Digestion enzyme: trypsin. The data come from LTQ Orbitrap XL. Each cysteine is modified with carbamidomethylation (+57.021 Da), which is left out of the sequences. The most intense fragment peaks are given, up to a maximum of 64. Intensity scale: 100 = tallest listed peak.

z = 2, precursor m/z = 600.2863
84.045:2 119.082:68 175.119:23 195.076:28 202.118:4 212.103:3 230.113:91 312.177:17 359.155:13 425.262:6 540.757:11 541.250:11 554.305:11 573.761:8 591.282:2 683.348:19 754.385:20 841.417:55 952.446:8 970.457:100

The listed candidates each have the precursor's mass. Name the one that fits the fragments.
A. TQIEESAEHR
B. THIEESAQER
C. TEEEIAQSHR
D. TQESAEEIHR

Pick D, TQESAEEIHR. b and y ions matched in the spectrum: 4 for A, 1 for B, 2 for C and 10 for D.

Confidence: near certain, 99%
Ion assignments: E-18 immonium = 84.045, y1 = 175.119, a2 = 202.118, b2-18 = 212.103, b2 = 230.113, y2 = 312.177, b3 = 359.155, y3 = 425.262, y9-18^2 = 540.757, y9-17^2 = 541.250, y4 = 554.305, parent-18^2 = 591.282, y5 = 683.348, y6 = 754.385, y7 = 841.417, y8-18 = 952.446, y8 = 970.457